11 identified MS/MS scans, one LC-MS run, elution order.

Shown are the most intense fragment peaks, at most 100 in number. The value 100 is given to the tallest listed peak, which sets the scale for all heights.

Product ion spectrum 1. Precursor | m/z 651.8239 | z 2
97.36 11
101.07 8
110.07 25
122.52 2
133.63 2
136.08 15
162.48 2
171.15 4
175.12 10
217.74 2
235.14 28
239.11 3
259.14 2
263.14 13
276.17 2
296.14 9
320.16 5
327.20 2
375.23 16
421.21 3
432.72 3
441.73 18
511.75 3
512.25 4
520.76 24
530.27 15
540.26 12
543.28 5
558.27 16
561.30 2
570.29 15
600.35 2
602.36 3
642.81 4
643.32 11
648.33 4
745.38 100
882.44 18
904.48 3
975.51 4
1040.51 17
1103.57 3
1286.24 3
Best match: YVGTHPSADVTR [secure, 99%]
Peaks accounted for: y7 (745.38), a2 (235.14), imm. H (110.07), y10++ (520.76), y8++ (441.73), y8 (882.44), y10 (1040.51), y3 (375.23), b5 (558.27), imm. Y (136.08), a5 (530.27), y11++ (570.29), b2 (263.14), b5-H2O (540.26), precursor-NH3++ (643.32), y1 (175.12), internal GTH (296.14), y5-H2O (543.28), b3 (320.16), y10-NH3++ (512.25), precursor-H2O++ (642.81), y6 (648.33), b4 (421.21), internal TH (239.11), y8-H2O++ (432.72), y10-H2O++ (511.75), y5 (561.30), y2-NH3 (259.14), y2 (276.17)

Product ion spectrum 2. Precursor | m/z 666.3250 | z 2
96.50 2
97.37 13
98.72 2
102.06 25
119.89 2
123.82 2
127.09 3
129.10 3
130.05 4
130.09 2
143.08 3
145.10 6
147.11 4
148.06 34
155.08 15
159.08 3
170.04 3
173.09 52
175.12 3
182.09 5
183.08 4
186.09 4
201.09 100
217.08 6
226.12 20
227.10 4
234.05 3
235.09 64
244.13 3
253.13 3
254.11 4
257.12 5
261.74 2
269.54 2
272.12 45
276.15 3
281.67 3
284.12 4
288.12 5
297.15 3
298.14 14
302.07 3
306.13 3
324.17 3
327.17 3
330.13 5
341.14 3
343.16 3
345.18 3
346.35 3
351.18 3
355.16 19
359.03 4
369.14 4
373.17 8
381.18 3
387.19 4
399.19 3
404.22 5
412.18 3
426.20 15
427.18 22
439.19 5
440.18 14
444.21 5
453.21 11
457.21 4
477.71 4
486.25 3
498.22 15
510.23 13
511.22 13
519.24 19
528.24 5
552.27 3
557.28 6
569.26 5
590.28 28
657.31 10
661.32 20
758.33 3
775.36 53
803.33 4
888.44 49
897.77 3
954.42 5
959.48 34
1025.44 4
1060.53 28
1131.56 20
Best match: AEATALNAADQEK [secure, 99%]
Peaks accounted for: b2 (201.09), y7 (775.36), a2 (173.09), y8 (888.44), b3 (272.12), y9 (959.48), y5 (590.28), y10 (1060.53), imm. E (102.06), y6 (661.32), y11 (1131.56), y4 (519.24), b4-H2O (355.16), b5-H2O (426.20), precursor-H2O++ (657.31), b4 (373.17), b6 (557.28), internal NAA (257.12), b5 (444.21), y3 (404.22), y3-NH3 (387.19), y1 (147.11), b2-H2O (183.08), b3-H2O (254.11), internal NA (186.09), y7-NH3 (758.33), a3 (244.13), y2 (276.15), internal AA (143.08), a4 (345.18), y1-H2O (129.10), y1-NH3 (130.09)
Another precursor seems to contribute: EAAANAPAEEAASE (2+), giving y1 (148.06), y2 (235.09), y3 (306.13), b4 (343.16), b6 (528.24), b10 (954.42)

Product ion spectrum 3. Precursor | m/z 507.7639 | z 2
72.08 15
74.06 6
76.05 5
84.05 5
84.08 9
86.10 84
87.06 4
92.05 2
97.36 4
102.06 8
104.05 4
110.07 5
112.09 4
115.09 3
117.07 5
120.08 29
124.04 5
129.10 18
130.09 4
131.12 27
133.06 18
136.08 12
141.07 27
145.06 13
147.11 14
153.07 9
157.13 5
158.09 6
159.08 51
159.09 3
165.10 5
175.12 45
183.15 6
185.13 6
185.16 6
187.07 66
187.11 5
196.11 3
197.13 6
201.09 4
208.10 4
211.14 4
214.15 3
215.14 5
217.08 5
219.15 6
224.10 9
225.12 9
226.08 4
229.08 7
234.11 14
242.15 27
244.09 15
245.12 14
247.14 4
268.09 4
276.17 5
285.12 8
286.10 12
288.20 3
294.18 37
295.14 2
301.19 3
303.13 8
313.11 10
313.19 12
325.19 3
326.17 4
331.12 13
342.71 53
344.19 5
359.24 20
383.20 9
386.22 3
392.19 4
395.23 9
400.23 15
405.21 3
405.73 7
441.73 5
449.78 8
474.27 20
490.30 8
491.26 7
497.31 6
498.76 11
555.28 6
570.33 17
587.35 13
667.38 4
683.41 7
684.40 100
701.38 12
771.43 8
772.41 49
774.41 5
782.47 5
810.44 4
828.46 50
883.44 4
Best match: GEGSPLDAIR [secure, 99%]
Peaks accounted for: y6 (684.40), imm. L/I (86.10), b2 (187.07), y6++ (342.71), a2 (159.08), y8 (828.46), y1 (175.12), y5++ (294.18), y4 (474.27), y3 (359.24), b3 (244.09), b4 (331.12), internal GS (145.06), y5 (587.35), precursor-H2O++ (498.76), b4-H2O (313.11), y7 (771.43), imm. E (102.06), a4 (303.13), y8-H2O++ (405.73), y1-NH3 (158.09), internal PL-CO (183.15), internal AI (185.13), internal GS-CO (117.07), internal AI-CO (157.13), imm. E-H2O (84.05), y8-H2O (810.44), imm. R-NH3 (112.09), internal PLD (326.17), internal PL (211.14), b3-H2O (226.08), y6-NH3 (667.38), y7++ (386.22), y2 (288.20)
Another precursor seems to contribute: LQAMGLPGAR (2+), giving b2 (242.15), b3 (313.19), y4 (400.23), y6 (570.33), y7 (701.38), y8 (772.41)

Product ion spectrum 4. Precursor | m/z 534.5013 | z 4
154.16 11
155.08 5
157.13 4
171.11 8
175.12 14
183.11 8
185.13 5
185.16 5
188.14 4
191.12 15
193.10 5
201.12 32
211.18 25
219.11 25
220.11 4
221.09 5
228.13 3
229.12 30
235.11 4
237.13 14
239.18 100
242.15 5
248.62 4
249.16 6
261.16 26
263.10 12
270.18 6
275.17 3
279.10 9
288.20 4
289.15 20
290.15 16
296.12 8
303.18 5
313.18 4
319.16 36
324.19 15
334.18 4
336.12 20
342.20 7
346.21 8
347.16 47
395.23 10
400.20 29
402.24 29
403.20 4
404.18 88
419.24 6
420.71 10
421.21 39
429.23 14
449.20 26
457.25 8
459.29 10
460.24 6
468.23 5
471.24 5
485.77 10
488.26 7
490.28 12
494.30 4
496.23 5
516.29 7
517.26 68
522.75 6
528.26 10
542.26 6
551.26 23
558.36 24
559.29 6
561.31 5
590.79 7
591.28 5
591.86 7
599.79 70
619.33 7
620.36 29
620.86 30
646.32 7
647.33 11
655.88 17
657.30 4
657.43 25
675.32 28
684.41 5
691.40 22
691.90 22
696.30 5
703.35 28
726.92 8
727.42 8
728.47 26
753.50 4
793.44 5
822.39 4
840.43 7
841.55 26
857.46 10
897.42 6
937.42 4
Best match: VHYAGFFDPGFGHGSAGQGAR [secure, 99%]
Peaks accounted for: y13++ (599.79), b3 (400.20), y8 (703.35), b6 (675.32), y12++ (551.26), b2 (237.13), y1 (175.12), a6 (647.33), y9++ (420.71), b5 (528.26), y7 (646.32), y13-H2O++ (590.79), y5 (488.26), y6 (559.29), y10 (897.42), y11++ (522.75), b4 (471.24), y3 (303.18), y13-NH3++ (591.28), y14++ (657.30), b7 (822.39), b8 (937.42)
Another precursor seems to contribute: EVLAVVIAQK (2+), giving b2 (229.12), y2 (275.17), b3 (342.20), y3 (346.21), y4 (459.29), y5 (558.36), y6 (657.43), y7 (728.47), y8 (841.55)

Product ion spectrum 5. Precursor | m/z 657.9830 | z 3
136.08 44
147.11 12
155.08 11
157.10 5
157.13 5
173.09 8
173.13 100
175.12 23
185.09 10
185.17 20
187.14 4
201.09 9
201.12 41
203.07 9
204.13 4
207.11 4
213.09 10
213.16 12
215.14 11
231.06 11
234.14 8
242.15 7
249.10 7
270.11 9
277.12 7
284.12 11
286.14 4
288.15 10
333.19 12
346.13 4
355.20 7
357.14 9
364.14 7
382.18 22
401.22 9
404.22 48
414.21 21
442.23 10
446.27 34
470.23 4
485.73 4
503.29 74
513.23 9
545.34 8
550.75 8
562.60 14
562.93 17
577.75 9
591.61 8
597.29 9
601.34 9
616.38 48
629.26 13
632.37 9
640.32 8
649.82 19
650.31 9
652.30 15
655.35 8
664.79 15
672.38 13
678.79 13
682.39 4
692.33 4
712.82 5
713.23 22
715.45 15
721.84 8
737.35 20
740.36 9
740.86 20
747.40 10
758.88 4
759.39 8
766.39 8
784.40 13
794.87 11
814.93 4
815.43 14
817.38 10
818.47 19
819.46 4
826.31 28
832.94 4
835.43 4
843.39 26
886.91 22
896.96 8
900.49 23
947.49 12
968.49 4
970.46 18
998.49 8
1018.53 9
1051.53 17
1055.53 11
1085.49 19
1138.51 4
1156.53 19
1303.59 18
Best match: DDSEHEIKAECVLVATGR [probable, 90%]
Peaks accounted for: y5 (503.29), y4 (404.22), y6 (616.38), b7 (826.31), y1 (175.12), b6 (713.23), y7 (715.45), b11++ (629.26), b12++ (678.79), y3 (333.19), y9 (947.49), b2 (231.06), y10 (1018.53), b10++ (577.75), b9++ (513.23), a2 (203.07), y8-NH3++ (401.22)

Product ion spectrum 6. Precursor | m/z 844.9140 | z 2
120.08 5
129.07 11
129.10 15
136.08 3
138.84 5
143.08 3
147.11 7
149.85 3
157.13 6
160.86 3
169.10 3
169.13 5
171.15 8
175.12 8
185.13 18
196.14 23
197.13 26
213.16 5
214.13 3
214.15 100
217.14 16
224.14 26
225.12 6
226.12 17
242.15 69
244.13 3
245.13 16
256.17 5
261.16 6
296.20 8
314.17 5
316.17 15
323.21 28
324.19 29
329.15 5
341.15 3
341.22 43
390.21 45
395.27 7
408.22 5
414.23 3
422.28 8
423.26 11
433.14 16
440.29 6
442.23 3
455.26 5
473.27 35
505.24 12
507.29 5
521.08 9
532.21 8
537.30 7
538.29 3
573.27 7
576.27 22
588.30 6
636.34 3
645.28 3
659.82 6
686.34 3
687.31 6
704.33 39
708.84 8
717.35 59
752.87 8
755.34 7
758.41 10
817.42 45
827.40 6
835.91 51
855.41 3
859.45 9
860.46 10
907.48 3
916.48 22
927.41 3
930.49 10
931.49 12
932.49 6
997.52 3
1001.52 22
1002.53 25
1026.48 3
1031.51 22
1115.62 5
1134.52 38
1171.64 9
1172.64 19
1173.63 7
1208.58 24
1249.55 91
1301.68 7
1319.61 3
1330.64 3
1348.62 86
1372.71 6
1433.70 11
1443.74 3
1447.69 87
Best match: QIVVDCDVIQADGGTR [probable, 90%]
Peaks accounted for: a2 (214.15), y12 (1249.55), y14 (1447.69), y13 (1348.62), b2 (242.15), precursor-H2O++ (835.91), y4 (390.21), y8 (817.42), b3 (341.22), y7 (704.33), y11 (1134.52), b3-NH3 (324.19), b3-H2O (323.21), b2-H2O (224.14), y9 (916.48), y6 (576.27), y10 (1031.51), internal VDCD (433.14), y5 (505.24), b4-NH3 (423.26), y1 (175.12), b4-H2O (422.28), b5-H2O (537.30), b7-H2O (755.34), y7-NH3 (687.31), b2-NH3 (225.12), b4 (440.29), internal VVD (314.17), internal IV (213.16), b5-NH3 (538.29)
Another precursor seems to contribute: ALAPQDGETGLEVFNK (2+), giving y1 (147.11), b2 (185.13), b3 (256.17), y2 (261.16), y3 (408.22), y4 (507.29), y5 (636.34), y8 (907.48), y11 (1208.58), y13 (1433.70)

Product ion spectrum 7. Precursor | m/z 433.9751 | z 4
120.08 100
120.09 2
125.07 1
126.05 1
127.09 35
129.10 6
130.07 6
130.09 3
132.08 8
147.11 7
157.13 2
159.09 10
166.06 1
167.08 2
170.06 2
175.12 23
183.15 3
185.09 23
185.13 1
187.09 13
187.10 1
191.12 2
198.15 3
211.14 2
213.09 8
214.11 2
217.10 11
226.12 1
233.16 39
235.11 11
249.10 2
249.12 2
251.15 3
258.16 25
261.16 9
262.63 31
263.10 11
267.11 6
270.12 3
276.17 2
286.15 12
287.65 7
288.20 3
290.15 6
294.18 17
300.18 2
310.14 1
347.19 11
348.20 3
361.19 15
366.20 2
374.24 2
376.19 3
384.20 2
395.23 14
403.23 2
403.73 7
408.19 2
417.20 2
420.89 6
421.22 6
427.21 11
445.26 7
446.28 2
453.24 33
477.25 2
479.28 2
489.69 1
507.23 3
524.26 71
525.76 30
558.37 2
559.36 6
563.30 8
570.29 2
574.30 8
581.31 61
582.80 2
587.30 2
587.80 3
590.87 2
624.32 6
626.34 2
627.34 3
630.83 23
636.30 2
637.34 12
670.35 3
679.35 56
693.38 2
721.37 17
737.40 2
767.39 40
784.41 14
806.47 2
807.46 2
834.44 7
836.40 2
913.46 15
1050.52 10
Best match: LFDPPLHEFLPHDR [secure, 99%]
Peaks accounted for: imm. F (120.08), y4 (524.26), y11++ (679.35), y6-NH3 (767.39), a2 (233.16), y11+++ (453.24), y4++ (262.63), y8++ (525.76), y1 (175.12), internal DP-CO (185.09), y10++ (630.83), internal PPLHEF (721.37), y7 (913.46), y6 (784.41), y5 (637.34), internal FD-CO (235.11), internal FD (263.10), y3 (427.21), y8 (1050.52), b2 (261.16), internal PPLHE (574.30), internal DP (213.09), internal PPLH (445.26), internal HE (267.11), y10+++ isotope (421.22), y10+++ (420.89), y2 (290.15), internal PL-CO (183.15), internal PLH (348.20), b3 (376.19), internal LH (251.15), y4-NH3 (507.23), y11-H2O++ (670.35), y3++ (214.11), internal PLHEFL (737.40), y6-NH3++ (384.20), internal HE-H2O (249.10), b5 (570.29), internal PL (211.14), internal PLHE (477.25)

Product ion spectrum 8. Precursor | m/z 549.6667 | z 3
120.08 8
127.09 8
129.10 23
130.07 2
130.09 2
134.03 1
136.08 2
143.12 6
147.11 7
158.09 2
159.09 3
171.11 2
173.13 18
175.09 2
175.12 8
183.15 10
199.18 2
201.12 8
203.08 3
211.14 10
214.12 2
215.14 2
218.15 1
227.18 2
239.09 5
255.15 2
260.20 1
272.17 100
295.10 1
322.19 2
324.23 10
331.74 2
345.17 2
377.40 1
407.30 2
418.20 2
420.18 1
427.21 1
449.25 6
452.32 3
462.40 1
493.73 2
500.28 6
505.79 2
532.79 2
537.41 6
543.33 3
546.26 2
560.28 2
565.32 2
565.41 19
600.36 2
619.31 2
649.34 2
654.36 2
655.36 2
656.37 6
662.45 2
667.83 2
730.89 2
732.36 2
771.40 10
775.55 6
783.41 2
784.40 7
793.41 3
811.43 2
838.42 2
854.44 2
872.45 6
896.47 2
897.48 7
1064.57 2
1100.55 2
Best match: KLPILPLTDGVIDPR [secure, 99%]
Peaks accounted for: y2 (272.17), b5 (565.41), y7 (771.40), internal LP (211.14), internal LPI (324.23), internal LP-CO (183.15), y1 (175.12), a5 (537.41), b7 (775.55), y4 (500.28), y6 (656.37), y8 (872.45), b4 (452.32), y2-NH3 (255.15), y10-H2O++ (532.79), y8-H2O (854.44), internal IL (227.18), y1-NH3 (158.09), y10-H2O (1064.57), b6 (662.45), b6++ (331.74), internal IL-CO (199.18), internal LT (215.14), b4-NH3++ (218.15)

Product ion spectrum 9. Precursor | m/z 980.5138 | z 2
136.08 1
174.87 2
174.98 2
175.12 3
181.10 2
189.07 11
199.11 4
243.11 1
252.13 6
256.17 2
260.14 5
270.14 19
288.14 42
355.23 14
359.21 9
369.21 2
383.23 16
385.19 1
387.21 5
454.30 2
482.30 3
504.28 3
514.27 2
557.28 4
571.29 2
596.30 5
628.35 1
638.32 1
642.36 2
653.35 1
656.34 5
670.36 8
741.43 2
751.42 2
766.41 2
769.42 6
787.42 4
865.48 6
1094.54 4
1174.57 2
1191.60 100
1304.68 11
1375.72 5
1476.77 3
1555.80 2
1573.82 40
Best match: MGVVPTAIPGGDVYVSLER [secure, 99%]
Peaks accounted for: y11 (1191.60), b3 (288.14), y15 (1573.82), internal PTA (270.14), internal PTAI (383.23), b2 (189.07), y12 (1304.68), a4 (359.21), b8 (769.42), y7 (865.48), internal PTA-H2O (252.13), b4 (387.21), y13 (1375.72), b7 (656.34), a3 (260.14), y11++ (596.30), y15++ (787.42), internal PT (199.11), y10 (1094.54), y1 (175.12), y14 (1476.77), y4 (504.28), a8 (741.43), internal GVV (256.17), y11-NH3 (1174.57), internal PT-H2O (181.10), internal VPTA (369.21), b8-H2O (751.42), y6 (766.41), y15-H2O (1555.80), imm. Y (136.08), a7 (628.35)

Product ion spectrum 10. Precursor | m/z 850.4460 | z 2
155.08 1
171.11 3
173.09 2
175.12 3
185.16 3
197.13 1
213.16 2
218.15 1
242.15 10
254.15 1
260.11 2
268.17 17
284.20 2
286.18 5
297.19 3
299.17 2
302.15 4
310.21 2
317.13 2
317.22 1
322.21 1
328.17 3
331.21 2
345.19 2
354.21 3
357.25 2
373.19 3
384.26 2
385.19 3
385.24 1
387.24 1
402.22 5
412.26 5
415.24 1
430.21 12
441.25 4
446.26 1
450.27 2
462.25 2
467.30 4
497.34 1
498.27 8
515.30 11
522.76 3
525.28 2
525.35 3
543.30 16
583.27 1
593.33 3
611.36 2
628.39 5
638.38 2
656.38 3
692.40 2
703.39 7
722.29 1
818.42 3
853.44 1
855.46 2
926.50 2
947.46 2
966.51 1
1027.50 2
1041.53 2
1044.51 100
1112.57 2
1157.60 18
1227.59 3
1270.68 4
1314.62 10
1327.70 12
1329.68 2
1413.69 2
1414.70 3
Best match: LGAMGLIPEDQIMGVR [secure, 99%]
Peaks accounted for: y9 (1044.51), y10 (1157.60), b6 (543.30), b5 (430.21), y12 (1327.70), a6 (515.30), b3 (242.15), y6 (703.39), a5 (402.22), a7 (628.39), internal MGL (302.15), y11 (1270.68), b2 (171.11), y9++ (522.76), b7 (656.38), y7 (818.42), y1 (175.12), b4 (373.19), a4 (345.19), internal GAMG (317.13), internal GLI (284.20), y8 (947.46), y3 (331.21), internal GAM (260.11), y4 (462.25), b6-H2O (525.28), internal MGLI (415.24), internal PEDQI (583.27)

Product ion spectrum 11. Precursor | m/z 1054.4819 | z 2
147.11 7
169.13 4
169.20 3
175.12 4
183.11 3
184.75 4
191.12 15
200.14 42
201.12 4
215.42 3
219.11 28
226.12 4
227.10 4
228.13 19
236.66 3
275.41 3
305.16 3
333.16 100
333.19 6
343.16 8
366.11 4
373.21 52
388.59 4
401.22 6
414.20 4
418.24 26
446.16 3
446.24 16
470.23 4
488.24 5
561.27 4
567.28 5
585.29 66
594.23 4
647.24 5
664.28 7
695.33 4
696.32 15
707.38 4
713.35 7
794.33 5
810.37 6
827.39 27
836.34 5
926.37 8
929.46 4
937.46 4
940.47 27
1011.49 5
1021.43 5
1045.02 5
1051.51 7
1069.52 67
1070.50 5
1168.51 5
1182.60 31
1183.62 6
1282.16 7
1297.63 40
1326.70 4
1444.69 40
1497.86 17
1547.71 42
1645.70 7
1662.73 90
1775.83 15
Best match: FANIDCFDIELNQPDPEK [probable, 90%]
Peaks accounted for: b3 (333.16), y14 (1662.73), y9 (1069.52), y5 (585.29), y3 (373.21), internal NI-CO (200.14), y13 (1547.71), y12 (1444.69), y11 (1297.63), y10 (1182.60), b2 (219.11), y7 (827.39), y8 (940.47), a4 (418.24), internal NI (228.13), b4 (446.24), y6-NH3 (696.32), y15 (1775.83), a2 (191.12), internal NID (343.16), b8 (926.37), b6 (664.28), y9-H2O (1051.51), y1 (147.11), y6 (713.35), y14-NH3 (1645.70), y7-NH3 (810.37), b10 (1168.51), b7-NH3 (794.33), y4 (488.24), b6-NH3 (647.24), b9-H2O (1021.43), y5-H2O (567.28), internal PE (227.10), internal ANID (414.20), y6-H2O (695.33), b5 (561.27), internal QP (226.12), internal DCF (366.11), y4-H2O (470.23), a3 (305.16)

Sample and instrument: Sample source (organism): Paracoccus denitrificans SD1. Sample details: material: cells. enzyme=trypsin. Instrument = Orbitrap Exploris 480; fragmentation = HCD.